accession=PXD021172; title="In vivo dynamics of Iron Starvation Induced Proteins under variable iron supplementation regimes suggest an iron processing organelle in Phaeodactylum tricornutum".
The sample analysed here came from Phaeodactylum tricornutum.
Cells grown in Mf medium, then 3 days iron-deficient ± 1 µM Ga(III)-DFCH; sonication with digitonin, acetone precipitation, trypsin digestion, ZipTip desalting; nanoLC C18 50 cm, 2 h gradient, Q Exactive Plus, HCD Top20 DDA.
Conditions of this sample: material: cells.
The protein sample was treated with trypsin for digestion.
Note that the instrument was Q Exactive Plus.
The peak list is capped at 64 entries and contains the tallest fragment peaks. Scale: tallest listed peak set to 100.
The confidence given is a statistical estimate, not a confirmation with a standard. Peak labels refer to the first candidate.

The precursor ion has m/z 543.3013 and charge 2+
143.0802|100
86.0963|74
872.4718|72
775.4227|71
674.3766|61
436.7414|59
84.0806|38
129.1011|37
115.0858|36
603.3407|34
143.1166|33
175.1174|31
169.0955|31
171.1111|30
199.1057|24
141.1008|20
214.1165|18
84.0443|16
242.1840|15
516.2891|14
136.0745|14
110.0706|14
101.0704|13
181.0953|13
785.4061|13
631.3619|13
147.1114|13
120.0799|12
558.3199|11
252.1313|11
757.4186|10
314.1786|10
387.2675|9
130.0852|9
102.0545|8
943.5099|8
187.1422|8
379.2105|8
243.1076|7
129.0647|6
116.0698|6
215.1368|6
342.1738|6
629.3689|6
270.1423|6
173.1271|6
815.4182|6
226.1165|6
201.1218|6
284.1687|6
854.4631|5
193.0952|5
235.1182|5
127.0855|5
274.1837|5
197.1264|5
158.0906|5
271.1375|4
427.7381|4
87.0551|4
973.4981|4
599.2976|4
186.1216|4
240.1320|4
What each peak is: [(175.1174, "y1"), (274.1837, "y2"), (387.2675, "y3"), (603.3407, "y5"), (674.3766, "y6"), (775.4227, "y7"), (872.4718, "y8"), (436.7414, "y8(2+)"), (943.5099, "y9"), (143.0802, "b2"), (214.1165, "b3"), (158.0906, "y1-NH3"), (757.4186, "y7-H2O"), (379.2105, "y7-H2O(2+)"), (854.4631, "y8-H2O"), (427.7381, "y8-H2O(2+)"), (115.0858, "a2"), (186.1216, "a3"), (141.1008, "int. AP-CO"), (169.0955, "int. AP"), (171.1111, "int. PT-CO"), (181.0953, "int. PT-H2O"), (199.1057, "int. PT"), (240.1320, "int. AAP"), (252.1313, "int. APT-H2O"), (270.1423, "int. APT"), (599.2976, "int. PTASEI"), (84.0443, "E-H2O immonium"), (86.0963, "L/I immonium"), (102.0545, "E immonium")]
Candidates: {"AAAPTASEIVR": "99%"}
Monoisotopic mass: 1084.5877 Da; Precursor mass error: +0.3 ppm; Bond coverage: 8 of 10; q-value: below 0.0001; Protein match: DUF1995 domain-containing protein (PHATRDRAFT_38149, B7G530); Position in protein: 149-159; Organism: Phaeodactylum tricornutum